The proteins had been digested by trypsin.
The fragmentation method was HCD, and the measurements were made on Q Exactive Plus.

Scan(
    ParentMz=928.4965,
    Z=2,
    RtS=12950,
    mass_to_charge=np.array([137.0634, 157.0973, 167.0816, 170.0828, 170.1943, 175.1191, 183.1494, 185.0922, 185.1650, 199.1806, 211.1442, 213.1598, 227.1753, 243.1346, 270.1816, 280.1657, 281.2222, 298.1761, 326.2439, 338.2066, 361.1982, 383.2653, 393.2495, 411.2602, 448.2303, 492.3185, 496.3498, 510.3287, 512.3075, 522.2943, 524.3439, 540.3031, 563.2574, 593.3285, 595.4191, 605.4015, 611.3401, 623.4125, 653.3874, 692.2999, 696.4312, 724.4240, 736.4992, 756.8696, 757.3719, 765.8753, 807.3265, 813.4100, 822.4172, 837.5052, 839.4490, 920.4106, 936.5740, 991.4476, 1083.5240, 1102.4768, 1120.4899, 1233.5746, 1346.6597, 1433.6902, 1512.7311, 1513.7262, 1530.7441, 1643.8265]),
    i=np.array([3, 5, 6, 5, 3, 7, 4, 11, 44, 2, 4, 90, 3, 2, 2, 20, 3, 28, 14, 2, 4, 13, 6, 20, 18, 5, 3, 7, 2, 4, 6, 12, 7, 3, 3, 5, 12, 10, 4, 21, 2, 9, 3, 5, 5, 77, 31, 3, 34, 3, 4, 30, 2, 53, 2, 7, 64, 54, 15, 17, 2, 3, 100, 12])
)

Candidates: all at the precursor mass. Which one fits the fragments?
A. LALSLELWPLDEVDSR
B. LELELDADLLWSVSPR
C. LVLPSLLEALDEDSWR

LVLPSLLEALDEDSWR, labeled C. Matched b and y ions: 1 for A, 2 for B and 22 for C.

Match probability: 0.99
Peak labels: 157.0973 int. PS-CO, 167.0816 int. PS-H2O, 175.1191 y1, 183.1494 int. LP-CO, 185.0922 int. PS, 185.1650 a2, 199.1806 int. LL-CO, 211.1442 int. LP, 213.1598 b2, 227.1753 int. LL, 243.1346 int. LE, 280.1657 int. LPS-H2O, 298.1761 int. LPS, 326.2439 b3, 361.1982 y2, 411.2602 int. LPSL, 448.2303 y3, 492.3185 b5-H2O, 510.3287 b5, 540.3031 int. PSLLE, 563.2574 y4, 595.4191 a6, 605.4015 b6-H2O, 611.3401 int. PSLLEA, 623.4125 b6, 692.2999 y5, 736.4992 b7, 756.8696 y13-H2O(2+), 757.3719 y13-H2O(2+)+i, 765.8753 y13(2+), 807.3265 y6, 813.4100 y14-H2O(2+), 822.4172 y14(2+), 920.4106 y7, 936.5740 b9, 991.4476 y8, 1102.4768 y9-H2O, 1120.4899 y9, 1233.5746 y10, 1346.6597 y11, 1433.6902 y12, 1512.7311 y13-H2O, 1513.7262 y13-NH3, 1530.7441 y13, 1643.8265 y14